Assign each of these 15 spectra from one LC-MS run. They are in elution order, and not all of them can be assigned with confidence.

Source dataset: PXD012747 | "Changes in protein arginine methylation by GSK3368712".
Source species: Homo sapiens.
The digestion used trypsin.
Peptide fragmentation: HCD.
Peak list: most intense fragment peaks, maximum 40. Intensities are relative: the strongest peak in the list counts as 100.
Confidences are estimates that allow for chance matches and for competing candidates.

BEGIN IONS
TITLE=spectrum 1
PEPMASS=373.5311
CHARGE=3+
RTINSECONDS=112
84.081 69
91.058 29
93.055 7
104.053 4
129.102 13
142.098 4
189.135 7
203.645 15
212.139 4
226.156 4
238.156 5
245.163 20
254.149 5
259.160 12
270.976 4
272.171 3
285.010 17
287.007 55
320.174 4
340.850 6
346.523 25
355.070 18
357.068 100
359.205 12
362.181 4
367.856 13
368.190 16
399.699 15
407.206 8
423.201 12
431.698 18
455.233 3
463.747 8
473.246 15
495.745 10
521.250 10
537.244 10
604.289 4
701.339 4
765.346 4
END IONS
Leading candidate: KKPPM(+15.99)NSMR(+14.02) (high); else KKPPMNSM(+15.99)R(+14.02) (very low)
The doubt is over which residue is modified.
Labelled peaks (top candidate): 84.081 = immonium K-NH3, 104.053 = immonium M, 129.102 = b2 2+, 189.135 = y1, 226.156 = b4 2+, 320.174 = y2, 367.856 = parent-NH3 3+, 368.190 = parent-NH3 3+ M+1, 399.699 = y7-CH4SO 2+, 407.206 = y3, 431.698 = y7 2+, 463.747 = y8-CH4SO 2+, 495.745 = y8 2+, 521.250 = y4, 604.289 = y5-CH4SO, 701.339 = y6-CH4SO, 765.346 = y6

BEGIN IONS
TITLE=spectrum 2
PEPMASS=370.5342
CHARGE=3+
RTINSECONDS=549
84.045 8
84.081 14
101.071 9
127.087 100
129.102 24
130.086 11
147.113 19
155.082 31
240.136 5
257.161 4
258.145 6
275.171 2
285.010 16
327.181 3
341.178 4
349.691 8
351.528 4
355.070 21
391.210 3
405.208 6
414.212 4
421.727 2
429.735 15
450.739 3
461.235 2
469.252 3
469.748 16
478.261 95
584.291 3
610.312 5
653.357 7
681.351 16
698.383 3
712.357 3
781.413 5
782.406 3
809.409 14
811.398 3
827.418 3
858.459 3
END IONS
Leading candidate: GPPPR(+14.02)GGMAQK (high)
Labelled peaks: 84.045 = immonium Q-NH3, 84.081 = immonium K-NH3, 101.071 = immonium Q, 127.087 = a2, 129.102 = y1-H2O, 130.086 = y1-NH3, 147.113 = y1, 155.082 = b2, 257.161 = y2-H2O, 258.145 = y2-NH3, 275.171 = y2, 351.528 = y10 3+, 429.735 = y8 2+, 469.748 = y9-NH3 2+, 478.261 = y9 2+, 610.312 = PPR(+14.02)GGM internal, 858.459 = y8

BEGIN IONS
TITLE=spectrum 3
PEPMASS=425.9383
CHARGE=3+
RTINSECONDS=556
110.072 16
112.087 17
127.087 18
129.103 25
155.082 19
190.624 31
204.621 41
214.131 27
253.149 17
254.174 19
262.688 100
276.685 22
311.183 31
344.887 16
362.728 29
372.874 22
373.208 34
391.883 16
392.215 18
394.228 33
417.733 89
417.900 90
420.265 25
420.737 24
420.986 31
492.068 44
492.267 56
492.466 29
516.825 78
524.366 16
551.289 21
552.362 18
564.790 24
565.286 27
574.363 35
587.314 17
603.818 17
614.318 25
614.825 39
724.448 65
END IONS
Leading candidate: KRAPVPVR(+14.02)GGPK (high)
Labelled peaks: 112.087 = immonium R-NH3, 129.103 = y1-H2O, 276.685 = b5 2+, 362.728 = y7 2+, 420.265 = parent-NH3 3+, 516.825 = b10 2+, 524.366 = a5, 552.362 = b5, 574.363 = y11 2+, 724.448 = y7

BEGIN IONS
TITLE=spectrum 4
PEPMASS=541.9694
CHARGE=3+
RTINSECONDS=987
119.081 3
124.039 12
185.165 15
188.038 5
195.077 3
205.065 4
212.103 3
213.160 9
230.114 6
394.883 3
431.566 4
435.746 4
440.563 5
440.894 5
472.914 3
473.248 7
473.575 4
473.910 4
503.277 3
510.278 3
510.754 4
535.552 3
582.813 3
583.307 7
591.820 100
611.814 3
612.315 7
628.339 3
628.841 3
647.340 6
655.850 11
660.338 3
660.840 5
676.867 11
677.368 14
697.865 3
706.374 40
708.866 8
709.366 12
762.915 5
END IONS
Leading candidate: VLTQPSQSAVR(+14.02)GGPGR (moderate); else VLTQPSQSAVRGGPGR(+14.02) (very low)
The doubt is over which residue is modified.
Labelled peaks (top candidate): 185.165 = a2, 212.103 = GGP internal, 213.160 = b2, 230.114 = TQ internal, 435.746 = y9 2+, 583.307 = y12-NH3 2+, 591.820 = y12 2+, 647.340 = y13-NH3 2+, 655.850 = y13 2+, 697.865 = y14-NH3 2+, 706.374 = y14 2+, 762.915 = y15 2+

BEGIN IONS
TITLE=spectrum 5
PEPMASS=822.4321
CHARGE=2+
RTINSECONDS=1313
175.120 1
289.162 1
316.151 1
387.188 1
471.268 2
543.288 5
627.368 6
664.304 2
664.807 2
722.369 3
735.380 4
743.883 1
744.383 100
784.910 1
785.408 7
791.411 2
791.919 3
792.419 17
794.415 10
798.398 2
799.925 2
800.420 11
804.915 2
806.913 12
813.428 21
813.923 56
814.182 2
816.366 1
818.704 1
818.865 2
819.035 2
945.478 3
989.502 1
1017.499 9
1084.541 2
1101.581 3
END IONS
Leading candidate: (+42.01)-TTAARPTFEPAR(+14.02)GGR (high)
Labelled peaks: 175.120 = y1, 289.162 = y3, 316.151 = b3, 387.188 = b4, 543.288 = b5, 627.368 = y6, 735.380 = b14 2+, 813.428 = parent-H2O 2+, 813.923 = parent-NH3 2+, 989.502 = a9, 1017.499 = b9, 1101.581 = y10

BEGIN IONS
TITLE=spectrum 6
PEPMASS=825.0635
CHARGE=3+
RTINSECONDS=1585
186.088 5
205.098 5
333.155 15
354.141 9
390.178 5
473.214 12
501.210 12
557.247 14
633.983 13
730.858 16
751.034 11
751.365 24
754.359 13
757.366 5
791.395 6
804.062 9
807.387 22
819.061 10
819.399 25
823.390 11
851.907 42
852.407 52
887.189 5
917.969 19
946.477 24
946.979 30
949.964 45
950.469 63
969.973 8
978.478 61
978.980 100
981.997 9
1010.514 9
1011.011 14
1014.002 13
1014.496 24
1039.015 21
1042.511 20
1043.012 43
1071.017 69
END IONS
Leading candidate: FGQGGAGPVGGQGPRGM(+15.99)GPGTPAGYGR(+14.02) (moderate); else FGQGGAGPVGGQGPR(+14.02)GM(+15.99)GPGTPAGYGR (very low)
The doubt is over which residue is modified.
Labelled peaks (top candidate): 186.088 = GQ internal, 205.098 = b2, 333.155 = b3, 390.178 = b4, 501.210 = b6-NH3, 557.247 = b7-H2O, 730.858 = y15 2+, 754.359 = b9-NH3, 791.395 = y17-CH4SO 2+, 819.061 = parent-H2O 3+, 819.399 = parent-NH3 3+, 823.390 = y17 2+, 851.907 = y18 2+, 852.407 = y18 2+ M+1, 917.969 = y20-CH4SO 2+, 946.477 = y10, 949.964 = y20 2+, 950.469 = y20 2+ M+1, 969.973 = y21-NH3 2+, 978.478 = y21 2+, 978.980 = y21 2+ M+1, 981.997 = y22-CH4SO 2+, 1010.514 = y23-CH4SO 2+, 1011.011 = y23-CH4SO 2+ M+1, 1014.002 = y22 2+, 1014.496 = y22 2+ M+1, 1039.015 = y24-CH4SO 2+, 1042.511 = y23 2+, 1043.012 = y23 2+ M+1, 1071.017 = y24 2+

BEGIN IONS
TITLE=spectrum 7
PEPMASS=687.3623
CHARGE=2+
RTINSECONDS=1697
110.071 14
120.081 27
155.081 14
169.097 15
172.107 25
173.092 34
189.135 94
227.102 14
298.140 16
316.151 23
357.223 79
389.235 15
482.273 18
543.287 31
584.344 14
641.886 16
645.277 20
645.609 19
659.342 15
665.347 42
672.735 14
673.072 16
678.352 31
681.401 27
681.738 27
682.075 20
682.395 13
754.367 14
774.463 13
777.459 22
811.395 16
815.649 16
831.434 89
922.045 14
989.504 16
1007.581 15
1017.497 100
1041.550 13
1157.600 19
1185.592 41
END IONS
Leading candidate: (+42.01)-TTAARPTFEPAR(+14.02) (high)
Labelled peaks: 120.081 = immonium F, 155.081 = TA-H2O internal, 169.097 = PA internal, 172.107 = y1-NH3, 173.092 = TA internal, 189.135 = y1, 227.102 = b2-H2O, 298.140 = b3-H2O, 316.151 = b3, 357.223 = y3, 543.287 = b5, 678.352 = parent-H2O 2+, 831.434 = y7, 989.504 = a9, 1017.497 = b9, 1041.550 = y9-NH3, 1157.600 = a11, 1185.592 = b11

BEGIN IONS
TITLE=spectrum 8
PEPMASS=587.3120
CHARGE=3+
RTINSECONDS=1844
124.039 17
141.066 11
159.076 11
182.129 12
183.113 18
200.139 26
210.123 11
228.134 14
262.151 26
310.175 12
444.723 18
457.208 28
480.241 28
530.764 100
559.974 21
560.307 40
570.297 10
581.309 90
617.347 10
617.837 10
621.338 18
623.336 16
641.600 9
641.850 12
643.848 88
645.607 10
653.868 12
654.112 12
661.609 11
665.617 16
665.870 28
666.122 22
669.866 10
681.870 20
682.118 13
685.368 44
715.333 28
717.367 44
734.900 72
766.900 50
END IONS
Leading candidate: QVVM(+15.99)LLTAGSGGR(+14.02)GGGGGR (high)
Labelled peaks: 200.139 = a2, 210.123 = b2-H2O, 228.134 = b2, 310.175 = b3-NH3, 444.723 = y11 2+, 457.208 = b4-NH3, 480.241 = y12 2+, 530.764 = y13 2+, 570.297 = b5-NH3, 581.309 = parent-H2O 3+, 641.850 = b13-H2O 2+, 643.848 = y15 2+, 685.368 = y16-CH4SO 2+, 717.367 = y16 2+, 734.900 = y17-CH4SO 2+, 766.900 = y17 2+

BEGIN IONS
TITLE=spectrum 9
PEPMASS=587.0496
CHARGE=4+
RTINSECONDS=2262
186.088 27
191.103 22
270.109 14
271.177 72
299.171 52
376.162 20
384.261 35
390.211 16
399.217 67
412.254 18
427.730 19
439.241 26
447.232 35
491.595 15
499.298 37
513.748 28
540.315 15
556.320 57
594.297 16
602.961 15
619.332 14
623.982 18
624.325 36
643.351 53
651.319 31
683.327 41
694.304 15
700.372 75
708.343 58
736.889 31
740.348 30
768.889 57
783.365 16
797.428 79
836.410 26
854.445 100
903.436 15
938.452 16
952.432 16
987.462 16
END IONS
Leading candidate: AGGLLGAGPDPR(+14.02)GGGPM(+15.99)GPGSGPNLR (high)
Labelled peaks: 186.088 = b3, 270.109 = GPD internal, 271.177 = y2-NH3, 299.171 = b4, 384.261 = a5, 390.211 = y8-H2O 2+, 399.217 = y8 2+, 412.254 = b5, 427.730 = y9 2+, 439.241 = PR(+14.02)GGG internal, 499.298 = y4, 540.315 = b7, 556.320 = y5, 594.297 = PDPR(+14.02)GG internal, 624.325 = b15 2+, 643.351 = y6, 700.372 = y7, 736.889 = y16-CH4SO 2+, 768.889 = y16 2+, 797.428 = y8, 854.445 = y9, 903.436 = y19 2+

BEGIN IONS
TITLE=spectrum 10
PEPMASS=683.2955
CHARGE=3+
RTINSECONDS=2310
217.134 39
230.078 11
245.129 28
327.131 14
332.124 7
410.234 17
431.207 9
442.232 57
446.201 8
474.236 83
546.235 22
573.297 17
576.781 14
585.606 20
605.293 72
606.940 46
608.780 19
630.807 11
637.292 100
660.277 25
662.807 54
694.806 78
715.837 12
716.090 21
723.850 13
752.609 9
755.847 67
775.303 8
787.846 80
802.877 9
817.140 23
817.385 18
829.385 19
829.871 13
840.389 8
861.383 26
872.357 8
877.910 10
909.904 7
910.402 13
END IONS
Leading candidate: GGDPFWDGPGDPM(+15.99)R(+14.02)GGPM(+15.99)R (moderate); else GGDPFWDGPGDPM(+15.99)RGGPM(+15.99)R(+14.02) (very low)
The doubt is over which residue is modified.
Labelled peaks (top candidate): 217.134 = PF-CO internal, 230.078 = b3, 245.129 = PF internal, 327.131 = b4, 431.207 = PFW internal, 442.232 = y8-CH4SO 2+, 474.236 = y8 2+, 546.235 = DPFW internal, 576.781 = y11-CH4SO 2+, 605.293 = y12-CH4SO 2+, 606.940 = y16 3+, 608.780 = y11 2+, 637.292 = y12 2+, 660.277 = b6, 662.807 = y13-CH4SO 2+, 694.806 = y13 2+, 755.847 = y14-CH4SO 2+, 775.303 = b7, 787.846 = y14 2+, 829.385 = y15-CH4SO 2+, 861.383 = y15 2+, 877.910 = y16-CH4SO 2+, 909.904 = y16 2+, 910.402 = y16 2+ M+1

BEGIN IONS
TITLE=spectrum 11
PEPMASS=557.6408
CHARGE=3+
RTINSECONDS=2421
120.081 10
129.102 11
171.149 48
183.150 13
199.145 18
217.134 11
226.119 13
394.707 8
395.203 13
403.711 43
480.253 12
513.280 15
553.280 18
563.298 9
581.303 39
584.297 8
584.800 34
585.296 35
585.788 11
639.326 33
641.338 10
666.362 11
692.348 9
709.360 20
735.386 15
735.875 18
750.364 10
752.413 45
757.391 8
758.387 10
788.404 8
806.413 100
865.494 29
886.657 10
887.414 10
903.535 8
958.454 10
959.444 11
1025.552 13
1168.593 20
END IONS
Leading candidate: KAPGGPMLLPQTYGAR(+14.02) (high)
Labelled peaks: 226.119 = PQ internal, 394.707 = y7-H2O 2+, 403.711 = y7 2+, 480.253 = y4, 553.280 = PGGPML internal, 563.298 = y5-H2O, 581.303 = y5, 639.326 = b7, 709.360 = y6, 735.386 = b8-NH3, 752.413 = b8, 788.404 = y7-H2O, 806.413 = y7, 865.494 = b9

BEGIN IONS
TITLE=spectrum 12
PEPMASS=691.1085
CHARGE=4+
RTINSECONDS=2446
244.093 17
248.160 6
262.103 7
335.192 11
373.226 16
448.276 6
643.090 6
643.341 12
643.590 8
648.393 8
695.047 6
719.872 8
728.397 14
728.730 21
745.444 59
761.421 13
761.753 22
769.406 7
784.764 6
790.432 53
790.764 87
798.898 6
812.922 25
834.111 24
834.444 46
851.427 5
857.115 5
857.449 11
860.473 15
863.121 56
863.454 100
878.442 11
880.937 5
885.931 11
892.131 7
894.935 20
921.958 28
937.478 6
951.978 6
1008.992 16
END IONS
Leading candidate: SSSMSVTGGR(+14.02)GGPRPVSSSIDPSLLSTK (low); else SSSMSVTGGRGGPR(+14.02)PVSSSIDPSLLSTK (low)
The doubt is over which residue is modified.
Labelled peaks (top candidate): 244.093 = b3-H2O, 248.160 = y2, 262.103 = b3, 335.192 = y3, 373.226 = y7 2+, 448.276 = y4, 648.393 = y6, 728.397 = y22 3+, 728.730 = y22 3+ M+1, 745.444 = y7, 761.421 = y23 3+, 761.753 = y23 3+ M+1, 790.432 = y24 3+, 790.764 = y24 3+ M+1, 798.898 = b17-H2O 2+, 834.111 = y25 3+, 834.444 = y25 3+ M+1, 851.427 = b18 2+, 860.473 = y8, 863.121 = y26 3+, 863.454 = y26 3+ M+1, 885.931 = b19-H2O 2+, 892.131 = y27 3+, 894.935 = b19 2+, 1008.992 = b21 2+

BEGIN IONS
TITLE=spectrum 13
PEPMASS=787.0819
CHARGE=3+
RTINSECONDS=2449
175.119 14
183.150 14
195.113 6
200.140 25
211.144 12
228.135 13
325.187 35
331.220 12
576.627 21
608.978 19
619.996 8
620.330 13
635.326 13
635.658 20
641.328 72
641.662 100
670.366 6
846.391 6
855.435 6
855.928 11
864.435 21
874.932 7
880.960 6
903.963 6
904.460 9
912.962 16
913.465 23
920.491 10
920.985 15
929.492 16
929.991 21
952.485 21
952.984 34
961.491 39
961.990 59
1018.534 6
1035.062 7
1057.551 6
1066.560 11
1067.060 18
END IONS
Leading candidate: NLPLPPPPPPR(+14.02)GGDLM(+15.99)AYDRR (high)
Labelled peaks: 175.119 = y1, 200.140 = a2, 228.135 = b2, 325.187 = b3, 331.220 = y2, 855.435 = y15-H2O 2+, 855.928 = y15-NH3 2+, 864.435 = y15 2+, 880.960 = y16-CH4SO 2+, 903.963 = y16-H2O 2+, 904.460 = y16-H2O 2+ M+1, 912.962 = y16 2+, 913.465 = y16 2+ M+1, 929.492 = y17-CH4SO 2+, 929.991 = y17-CH4SO 2+ M+1, 952.485 = y17-H2O 2+, 952.984 = y17-NH3 2+, 961.491 = y17 2+, 961.990 = y17 2+ M+1, 1057.551 = y19-H2O 2+, 1066.560 = y19 2+, 1067.060 = y19 2+ M+1

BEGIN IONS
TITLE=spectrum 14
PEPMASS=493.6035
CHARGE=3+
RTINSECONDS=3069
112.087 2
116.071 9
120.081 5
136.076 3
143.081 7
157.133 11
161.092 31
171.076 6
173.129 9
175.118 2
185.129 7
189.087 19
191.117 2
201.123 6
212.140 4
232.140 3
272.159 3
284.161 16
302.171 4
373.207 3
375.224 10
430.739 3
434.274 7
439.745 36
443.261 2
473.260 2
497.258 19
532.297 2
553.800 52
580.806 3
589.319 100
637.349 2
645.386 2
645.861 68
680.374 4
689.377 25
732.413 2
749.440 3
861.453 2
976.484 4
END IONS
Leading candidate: TSLALDESLFR(+14.02)GR (very high)
Labelled peaks: 112.087 = immonium R-NH3, 120.081 = immonium F, 157.133 = LA-CO internal, 161.092 = a2, 171.076 = b2-H2O, 173.129 = SL-CO internal, 175.118 = y1, 185.129 = LA internal, 189.087 = b2, 201.123 = SL internal, 232.140 = y2, 272.159 = SLA internal, 284.161 = b3-H2O, 302.171 = b3, 373.207 = b4, 375.224 = y6 2+, 430.739 = y7-H2O 2+, 439.745 = y7 2+, 497.258 = y8 2+, 532.297 = y4-NH3, 553.800 = y9 2+, 580.806 = y10-NH3 2+, 589.319 = y10 2+, 637.349 = y11-NH3 2+, 645.386 = y5-NH3, 645.861 = y11 2+, 680.374 = y12-H2O 2+, 689.377 = y12 2+, 732.413 = y6-NH3, 749.440 = y6, 861.453 = y7-NH3, 976.484 = y8-NH3

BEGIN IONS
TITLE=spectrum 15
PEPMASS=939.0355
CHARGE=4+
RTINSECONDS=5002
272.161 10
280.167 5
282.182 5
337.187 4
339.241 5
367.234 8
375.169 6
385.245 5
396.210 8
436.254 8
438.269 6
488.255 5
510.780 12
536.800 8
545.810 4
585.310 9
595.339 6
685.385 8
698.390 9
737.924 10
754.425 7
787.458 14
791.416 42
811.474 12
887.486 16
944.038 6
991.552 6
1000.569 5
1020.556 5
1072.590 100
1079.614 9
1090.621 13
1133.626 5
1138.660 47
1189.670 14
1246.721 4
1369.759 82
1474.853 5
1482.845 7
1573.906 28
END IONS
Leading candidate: VATLPLSSR(+14.02)AGAPPAAVPIINM(+15.99)ILPTVPALPGPGPGPGR (high)
Labelled peaks: 272.161 = b3, 282.182 = PAL internal, 337.187 = APPA internal, 367.234 = b4-H2O, 375.169 = INM(+15.99) internal, 385.245 = b4, 396.210 = y9 2+, 436.254 = PPAAV internal, 438.269 = PIIN internal, 488.255 = IINM(+15.99) internal, 536.800 = y12 2+, 585.310 = PIINM(+15.99) internal, 685.385 = y15 2+, 698.390 = PIINM(+15.99)I internal, 737.924 = b16 2+, 787.458 = b17 2+, 791.416 = y9, 1072.590 = y12, 1079.614 = b22 2+, 1090.621 = y22 2+, 1138.660 = b12, 1369.759 = y15, 1474.853 = b16, 1482.845 = y16, 1573.906 = b17